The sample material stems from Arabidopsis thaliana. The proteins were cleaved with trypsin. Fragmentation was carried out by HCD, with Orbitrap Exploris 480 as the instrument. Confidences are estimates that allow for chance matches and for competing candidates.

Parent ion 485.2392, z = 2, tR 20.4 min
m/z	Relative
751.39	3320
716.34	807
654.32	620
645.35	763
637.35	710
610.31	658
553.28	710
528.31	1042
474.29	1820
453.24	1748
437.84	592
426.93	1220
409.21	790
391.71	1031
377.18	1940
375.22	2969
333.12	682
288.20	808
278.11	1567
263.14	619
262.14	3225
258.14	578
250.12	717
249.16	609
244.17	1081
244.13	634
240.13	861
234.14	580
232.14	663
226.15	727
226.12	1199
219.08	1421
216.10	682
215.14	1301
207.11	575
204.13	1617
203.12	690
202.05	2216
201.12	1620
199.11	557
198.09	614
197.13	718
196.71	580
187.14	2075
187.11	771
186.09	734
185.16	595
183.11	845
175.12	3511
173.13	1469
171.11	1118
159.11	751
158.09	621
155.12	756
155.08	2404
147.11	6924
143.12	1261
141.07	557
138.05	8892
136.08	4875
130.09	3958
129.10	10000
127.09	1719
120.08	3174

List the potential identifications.
AM[Oxidation]NYVIDK
Conf.: confident

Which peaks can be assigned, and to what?
147.11 y1
262.14 y2
375.22 y3
474.29 y4
637.35 y5
751.39 y6
219.08 b2
333.12 b3
129.10 y1-H2O
130.09 y1-NH3
155.08 b2-CH4SO
453.24 prec-CH4SO++
377.18 internal NYV
136.08 imm. Y

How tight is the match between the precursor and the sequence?
Theory gives m/z 485.2391; the error is then +0.1 ppm.

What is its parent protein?
Probable voltage-gated potassium channel subunit beta (KAB1, O23016), residues 136 to 143.

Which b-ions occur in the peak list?
b2 and b3.